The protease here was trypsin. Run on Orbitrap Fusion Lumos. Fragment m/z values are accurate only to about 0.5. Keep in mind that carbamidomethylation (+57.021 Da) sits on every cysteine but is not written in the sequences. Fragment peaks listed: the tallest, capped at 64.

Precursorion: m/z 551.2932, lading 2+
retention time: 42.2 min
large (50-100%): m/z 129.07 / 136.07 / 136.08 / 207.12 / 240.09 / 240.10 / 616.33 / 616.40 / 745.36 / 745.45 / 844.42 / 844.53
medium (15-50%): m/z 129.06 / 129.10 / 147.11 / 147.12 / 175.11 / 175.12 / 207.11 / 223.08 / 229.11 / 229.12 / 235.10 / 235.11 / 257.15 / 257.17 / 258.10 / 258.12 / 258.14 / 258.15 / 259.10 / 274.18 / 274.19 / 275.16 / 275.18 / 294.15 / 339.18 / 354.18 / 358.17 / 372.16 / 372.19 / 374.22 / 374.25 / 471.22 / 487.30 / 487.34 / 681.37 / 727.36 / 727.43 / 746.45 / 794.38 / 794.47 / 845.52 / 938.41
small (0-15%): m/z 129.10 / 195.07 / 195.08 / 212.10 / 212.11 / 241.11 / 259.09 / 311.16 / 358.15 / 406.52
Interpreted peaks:
mz,ion
147.12,y1+ +K
275.18,y2+ +Q
374.25,y3+ +V
487.34,y4+ +L
616.40,y5+ +E
745.45,y6+ +E
844.53,y7+ +V
258.12,b2+ +EQ
129.07,y1-H2O+
257.17,y2-H2O+
727.43,y6-H2O+
240.10,b2-H2O+
339.18,b3-H2O+
938.41,b8-NH3+
746.45,y6+ 13C
845.52,y7+ 13C
Match: EQVEELVQK
Match confidence: 99%
Not ruled out: none close
Modifications: none; Formula: C47H80N12O18; Mass error: +0.4 ppm; Bonds covered: 7 of 8; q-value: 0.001; Neutral mass: 1100.572 Da; Order taken from the database: E1-Q2